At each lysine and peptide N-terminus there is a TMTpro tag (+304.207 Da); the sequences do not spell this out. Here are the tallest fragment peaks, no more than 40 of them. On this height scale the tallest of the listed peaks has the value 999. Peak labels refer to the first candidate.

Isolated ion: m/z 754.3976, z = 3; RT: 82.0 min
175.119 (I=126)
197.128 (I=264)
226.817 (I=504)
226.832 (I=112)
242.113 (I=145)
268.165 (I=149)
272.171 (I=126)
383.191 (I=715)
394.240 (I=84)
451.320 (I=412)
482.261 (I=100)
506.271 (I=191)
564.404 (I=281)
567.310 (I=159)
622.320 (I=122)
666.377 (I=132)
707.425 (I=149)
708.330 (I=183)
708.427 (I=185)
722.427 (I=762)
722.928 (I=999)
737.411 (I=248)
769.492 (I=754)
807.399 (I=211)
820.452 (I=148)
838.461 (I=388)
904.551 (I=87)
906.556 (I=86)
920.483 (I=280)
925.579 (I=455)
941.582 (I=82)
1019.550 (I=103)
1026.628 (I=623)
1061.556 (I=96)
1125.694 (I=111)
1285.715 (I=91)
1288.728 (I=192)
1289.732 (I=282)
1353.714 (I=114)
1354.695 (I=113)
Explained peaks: 175.12 is y1, 242.11 is PGS internal, 272.17 is y2, 506.27 is y4, 567.31 is b2, 666.38 is b3, 708.33 is y6, 737.41 is b4, 807.40 is y7, 820.45 is b5-18, 838.46 is b5, 920.48 is y8, 1019.55 is y9, 1061.56 is b8-18
Peptide: FDVATPGSYVIVSDAYPR (prob. 0.99)
Modifications: only the fixed ones
Molecular formula: C98[13C]7H158N22[15N]2O31
Calculated mass: 2260.1700 Da
Protein's organism: Bdellovibrio bacteriovorus

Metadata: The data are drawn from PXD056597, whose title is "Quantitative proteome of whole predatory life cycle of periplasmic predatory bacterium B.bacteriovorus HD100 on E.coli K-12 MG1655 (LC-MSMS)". Source organism: Bdellovibrio bacteriovorus HD100. Sample conditions: strain: HD100 and K-12 MG1655; material: cell pellet; genotype: wild type; medium: Ca/HEPES buffer. Protease for the digest: trypsin. Which instrument? Orbitrap Fusion Lumos.